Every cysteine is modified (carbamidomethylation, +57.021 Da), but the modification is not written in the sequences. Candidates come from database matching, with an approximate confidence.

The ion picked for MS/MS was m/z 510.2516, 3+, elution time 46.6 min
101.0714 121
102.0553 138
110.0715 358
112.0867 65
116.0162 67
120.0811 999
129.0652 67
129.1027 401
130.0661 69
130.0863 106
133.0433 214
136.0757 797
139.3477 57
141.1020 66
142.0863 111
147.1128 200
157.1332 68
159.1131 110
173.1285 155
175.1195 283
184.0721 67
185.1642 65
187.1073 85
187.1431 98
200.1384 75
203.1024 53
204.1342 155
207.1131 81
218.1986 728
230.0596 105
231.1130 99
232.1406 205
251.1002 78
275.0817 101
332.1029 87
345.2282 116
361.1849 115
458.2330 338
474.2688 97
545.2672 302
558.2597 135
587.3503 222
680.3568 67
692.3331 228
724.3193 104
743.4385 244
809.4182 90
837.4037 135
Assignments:
102.0553,imm. E
112.0867,imm. R-NH3
120.0811,imm. F
136.0757,imm. Y
175.1195,y1
203.1024,internal TT
232.1406,y2
251.1002,a2
361.1849,y3
458.2330,y4
545.2672,y5
692.3331,y6
724.3193,b6
809.4182,a7
837.4037,b7
Top hit: YDSRTTIFSPEGR, probability 0.99
Modifications: none
Theoretical neutral mass: 1527.7318 Da
Matched intensity: 45%
Backbone bonds with an ion: 7 of 12
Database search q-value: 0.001
Organism: Mus musculus
Measured neutral mass: 1527.733 Da
Residues whose order the peaks leave open: Y1-T6

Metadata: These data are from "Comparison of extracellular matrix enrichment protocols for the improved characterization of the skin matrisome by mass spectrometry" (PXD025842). Species of origin: Mus musculus. Peptides were produced with trypsin as the protease. Instrument: Q Exactive HF.